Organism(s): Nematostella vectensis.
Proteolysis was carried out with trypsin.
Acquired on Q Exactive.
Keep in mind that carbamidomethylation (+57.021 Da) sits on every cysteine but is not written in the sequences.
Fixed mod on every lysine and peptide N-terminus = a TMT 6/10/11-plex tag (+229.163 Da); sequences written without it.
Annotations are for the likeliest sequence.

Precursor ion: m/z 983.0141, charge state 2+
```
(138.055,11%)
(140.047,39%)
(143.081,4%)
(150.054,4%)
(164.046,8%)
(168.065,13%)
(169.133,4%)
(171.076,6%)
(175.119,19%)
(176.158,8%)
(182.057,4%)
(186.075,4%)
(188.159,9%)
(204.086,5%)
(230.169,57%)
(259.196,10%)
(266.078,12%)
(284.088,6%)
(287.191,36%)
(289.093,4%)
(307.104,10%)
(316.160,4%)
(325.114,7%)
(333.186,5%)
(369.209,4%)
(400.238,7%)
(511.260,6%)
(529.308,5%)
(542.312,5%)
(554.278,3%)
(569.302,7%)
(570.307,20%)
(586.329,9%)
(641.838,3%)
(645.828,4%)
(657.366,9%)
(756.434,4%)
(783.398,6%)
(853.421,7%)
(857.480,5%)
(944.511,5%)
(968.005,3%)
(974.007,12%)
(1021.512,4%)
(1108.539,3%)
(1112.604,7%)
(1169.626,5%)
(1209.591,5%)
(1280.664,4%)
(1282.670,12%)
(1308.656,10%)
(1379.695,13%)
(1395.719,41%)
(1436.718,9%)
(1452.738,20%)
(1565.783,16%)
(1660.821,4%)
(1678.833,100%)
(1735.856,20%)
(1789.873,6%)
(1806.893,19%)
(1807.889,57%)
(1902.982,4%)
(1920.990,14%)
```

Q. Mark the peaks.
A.
y1 +R	175.12
y3 +GT	333.19
y5 +PV	529.31
y6 +G	586.33
y7 +A	657.37
y8 +V	756.43
y9 +T	857.48
y10 +S	944.51
y12 +PA	1112.60
y13 +G	1169.63
y14 +P(+15.99)	1282.67
y14^2	641.84
y15 +P(+15.99)	1395.72
y16 +G	1452.74
y17 +P(+15.99)	1565.78
y17^2	783.40
y18 +P(+15.99)	1678.83
b1 +G	287.19
b2 +P(+15.99)	400.24
b4 +P(+15.99)G	570.31
b7 +P(+15.99)P(+15.99)G	853.42
b9 +PA	1021.51
b10 +S	1108.54
b11 +T	1209.59
b12 +V	1308.66
b13 +A	1379.70
b14 +G	1436.72
y3-17	316.16
y6-17	569.30
y18-18	1660.82
a1	259.20
a4	542.31
a12	1280.66
p-18^2	974.01
int. P(+15.99)G-28	143.08
int. P(+15.99)G	171.08
cleaved tag	230.17

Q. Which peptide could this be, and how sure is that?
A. GP(+15.99)P(+15.99)GP(+15.99)P(+15.99)GPASTVAGPVGTR
P(correct): 0.90

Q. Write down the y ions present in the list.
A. y1, y3, y5, y6, y7, y8, y9, y10, y12, y13, y14, y15, y16, y17 and y18.

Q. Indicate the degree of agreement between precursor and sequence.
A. The calculated m/z is 983.0156, so the error is -1.5 ppm.

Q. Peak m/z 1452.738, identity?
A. Ion y16 is the peak at m/z 1452.738: the last 16 residues (GPPGPASTVAGPVGTR), charge 1+.

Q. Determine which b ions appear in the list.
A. b1, b2, b4, b7, b9, b10, b11, b12, b13 and b14.